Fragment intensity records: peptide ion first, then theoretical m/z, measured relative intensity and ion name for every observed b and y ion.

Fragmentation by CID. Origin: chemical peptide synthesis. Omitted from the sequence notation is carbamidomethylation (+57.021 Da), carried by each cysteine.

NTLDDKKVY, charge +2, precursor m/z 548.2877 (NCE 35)
182.0812	237	y1
216.0979	221	b2
269.1734	31	y4 2+
281.1496	186	y2
326.6869	21	y5 2+
329.1819	117	b3
344.1690	26	b6 2+
384.2003	23	y6 2+
408.2165	70	b7 2+
409.2445	106	y3
440.7424	372	y7 2+
444.2089	162	b4
457.7507	999	b8 2+
491.2662	334	y8 2+
537.3395	275	y4
559.2358	72	b5
652.3665	129	y5
687.3308	61	b6
767.3934	383	y6
815.4258	263	b7
880.4775	388	y7
914.4942	245	b8
981.5251	13	y8

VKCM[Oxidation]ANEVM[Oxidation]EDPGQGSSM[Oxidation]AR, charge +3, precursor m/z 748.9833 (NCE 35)
228.1707	7	b2
240.6154	1	y4 2+
246.1561	15	y2
268.1220	1	b4 2+
284.1314	5	y5 2+
360.6620	16	b6 2+
376.6714	22	y7 2+
388.2013	12	b3
393.1915	30	y3
405.1822	2	y8 2+
425.1833	14	b7 2+
453.7085	999	y9 2+
474.7175	18	b8 2+
480.2235	71	y4
511.2220	71	y10 2+
535.2367	30	b4
548.2352	80	b9 2+
567.2555	104	y5
606.2738	53	b5
612.7565	69	b10 2+
624.2770	544	y6
649.2610	70	y12 2+
670.2700	755	b11 2+
698.7952	78	y13 2+
718.7964	19	b12 2+
720.3168	42	b6
752.3356	16	y7
763.3165	8	y14 2+
809.3571	147	y8
811.3364	388	b14 2+
820.3380	31	y15 2+
839.8471	57	b15 2+
849.3593	86	b7
855.8565	12	y16 2+
883.3632	44	b16 2+
906.4098	709	y9
926.8792	13	b17 2+
929.3742	6	y17 2+
948.4277	183	b8
1009.3895	32	y18 2+
1021.4367	90	y10
1073.4370	4	y19 2+
1095.4631	45	b9
1150.4794	70	y11
1224.5057	43	b10
1297.5148	28	y12
1339.5327	317	b11
1396.5831	2	y13
1436.5854	1	b12
1493.6069	7	b13
1525.6257	1	y14
1621.6655	1	b14

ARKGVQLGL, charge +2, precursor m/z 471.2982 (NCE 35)
189.1234	176	y2
207.1346	5	b4 2+
228.1455	172	b2
256.6688	149	b5 2+
302.2074	247	y3
320.6981	82	b6 2+
356.2405	123	b3
377.2401	999	b7 2+
405.7509	584	b8 2+
413.2619	111	b4
430.2660	112	y4
435.7796	88	y8 2+
512.3303	408	b5
529.3344	22	y5
586.3559	19	y6
640.3889	837	b6
714.4509	132	y7
753.4730	250	b7
810.4944	54	b8
870.5519	3	y8

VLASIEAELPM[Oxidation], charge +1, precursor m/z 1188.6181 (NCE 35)
371.2289	3	b4
376.1901	7	y3
484.3130	21	b5
505.2327	3	y4
576.2698	16	y5
613.3555	54	b6
684.3926	36	b7
705.3124	23	y6
813.4352	359	b8
818.3964	4	y7
905.4285	4	y8
926.5193	999	b9
976.4656	4	y9
1023.5721	44	b10
1089.5497	2	y10

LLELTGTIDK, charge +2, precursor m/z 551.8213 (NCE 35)
227.1754	249	b2
262.1397	47	y2
267.1501	21	y5 2+
317.6740	7	y6 2+
356.2180	229	b3
374.2160	13	y7 2+
375.2238	44	y3
469.3021	228	b4
476.2715	49	y4
495.2793	112	y9 2+
533.2930	563	y5
570.3497	67	b5
627.3712	32	b6
634.3406	650	y6
728.4189	19	b7
747.4247	328	y7
841.5029	17	b8
876.4673	999	y8
956.5299	50	b9
989.5513	58	y9

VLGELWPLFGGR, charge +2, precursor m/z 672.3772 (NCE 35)
213.1598	29	b2
232.1404	4	y2
270.1812	17	b3
289.1619	63	y3
323.6872	1	y6 2+
399.2238	126	b4
416.7269	7	y7 2+
436.2303	55	y4
473.2689	8	y8 2+
512.3079	201	b5
537.7902	24	y9 2+
549.3143	25	y5
566.3009	47	y10 2+
622.8430	50	y11 2+
646.3671	999	y6
698.3872	395	b6
795.4399	15	b7
832.4464	657	y7
908.5240	31	b8
945.5305	223	y8
1055.5924	61	b9
1074.5731	18	y9
1112.6139	8	b10
1131.5946	153	y10
1169.6354	4	b11
1244.6786	2	y11

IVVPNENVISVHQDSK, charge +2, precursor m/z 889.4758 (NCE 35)
312.2282	8	b3
349.1718	6	y3
409.2809	3	b4
457.2405	2	y8 2+
477.2303	23	y4
523.3239	2	b5
563.7962	3	y10 2+
614.2892	88	y5
628.3175	4	y11 2+
651.3643	5	b12 2+
652.3665	9	b6
685.3389	11	y12 2+
713.3577	22	y6
715.3936	8	b13 2+
733.8654	999	y13 2+
766.4094	11	b7
772.9070	11	b14 2+
783.3995	304	y14 2+
800.3897	131	y7
816.4230	10	b15 2+
832.9338	15	y15 2+
865.4778	23	b8
913.4738	76	y8
978.5618	35	b9
1012.5422	16	y9
1065.5939	8	b10
1126.5851	33	y10
1164.6624	16	b11
1255.6277	11	y11
1301.7212	21	b12
1369.6707	8	y12
1429.7798	11	b13
1466.7234	130	y13
1544.8068	31	b14
1565.7919	9	y14
1631.8387	2	b15

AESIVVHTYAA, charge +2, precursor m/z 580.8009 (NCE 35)
201.0870	100	b2
288.1190	33	b3
324.1554	14	y3
380.7030	1	y7 2+
401.2031	38	b4
419.2269	3	b8 2+
425.2031	35	y4
437.2451	12	y8 2+
480.7611	44	y9 2+
500.2715	176	b5
500.7585	176	b9 2+
536.2771	999	b10 2+
545.2824	30	y10 2+
562.2620	253	y5
599.3399	46	b6
661.3304	161	y6
736.3988	67	b7
760.3988	228	y7
837.4465	47	b8
873.4828	54	y8
960.5149	199	y9
1000.5098	407	b9
1071.5470	36	b10

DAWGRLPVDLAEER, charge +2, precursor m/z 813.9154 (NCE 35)
304.1616	102	y2
373.1506	7	b3
416.2140	5	y7 2+
430.1721	10	b4
433.2041	5	y3
448.2429	1	b8 2+
464.7404	2	y8 2+
504.2412	13	y4
505.7563	6	b9 2+
521.2824	2	y9 2+
562.2984	5	b10 2+
586.2732	56	b5
599.3329	11	y10 2+
617.3253	621	y5
627.8437	9	y11 2+
662.3383	2	b12 2+
699.3573	36	b6
720.8834	32	y12 2+
726.8595	4	b13 2+
732.3522	24	y6
756.4019	999	y13 2+
796.4100	34	b7
831.4207	5	y7
895.4785	140	b8
928.4734	182	y8
1010.5054	620	b9
1041.5575	106	y9
1123.5895	31	b10
1194.6266	39	b11
1197.6586	1	y10
1254.6801	2	y11
1323.6692	141	b12
1452.7118	61	b13
1511.7965	1	y13